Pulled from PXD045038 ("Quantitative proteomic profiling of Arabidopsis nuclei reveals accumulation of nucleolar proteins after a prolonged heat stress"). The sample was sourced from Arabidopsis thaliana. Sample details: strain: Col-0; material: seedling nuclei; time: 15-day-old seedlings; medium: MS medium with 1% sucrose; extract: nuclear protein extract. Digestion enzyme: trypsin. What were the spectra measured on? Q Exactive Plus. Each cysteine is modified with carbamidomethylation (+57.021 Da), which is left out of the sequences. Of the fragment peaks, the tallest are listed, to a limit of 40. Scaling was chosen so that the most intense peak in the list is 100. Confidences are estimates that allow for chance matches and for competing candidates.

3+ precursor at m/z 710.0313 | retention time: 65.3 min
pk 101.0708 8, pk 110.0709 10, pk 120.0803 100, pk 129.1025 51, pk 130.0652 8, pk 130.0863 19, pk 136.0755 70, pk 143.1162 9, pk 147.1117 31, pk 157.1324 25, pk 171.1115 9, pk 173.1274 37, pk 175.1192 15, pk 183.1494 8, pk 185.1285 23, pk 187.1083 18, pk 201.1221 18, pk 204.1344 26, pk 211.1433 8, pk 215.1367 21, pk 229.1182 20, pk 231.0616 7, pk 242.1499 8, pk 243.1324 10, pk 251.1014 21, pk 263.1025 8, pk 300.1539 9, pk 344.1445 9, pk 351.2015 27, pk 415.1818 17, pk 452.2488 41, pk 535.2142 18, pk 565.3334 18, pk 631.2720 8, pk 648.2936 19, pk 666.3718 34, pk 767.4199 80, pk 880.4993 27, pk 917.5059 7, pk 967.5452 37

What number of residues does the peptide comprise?
The peptide is 20 residues long.

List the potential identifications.
ASNFDIALDDVSITTLTFGK
Posterior probability: 99%

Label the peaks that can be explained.
y1 +K = 147.1117; y2 +G = 204.1344; y3 +F = 351.2015; y4 +T = 452.2488; y5 +L = 565.3334; y6 +T = 666.3718; y7 +T = 767.4199; y8 +I = 880.4993; y9 +S = 967.5452; b5 = 535.2142; b6 +I = 648.2936; y1-H2O = 129.1025; y1-NH3 = 130.0863; y2-NH3 = 187.1083; b6-NH3 = 631.2720; int IA-CO = 157.1324; int SI-CO = 173.1274; int IA = 185.1285; int SI = 201.1221; int IT = 215.1367; int DI = 229.1182; int DD = 231.0616; int FD = 263.1025; int DIA = 300.1539; int LDD = 344.1445; int ALDD = 415.1818; imm F = 120.0803

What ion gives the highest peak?
The signal at m/z 120.0803 corresponds to imm F, namely the immonium ion of phenylalanine.

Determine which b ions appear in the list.
b5 and b6.

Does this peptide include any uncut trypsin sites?
No, none.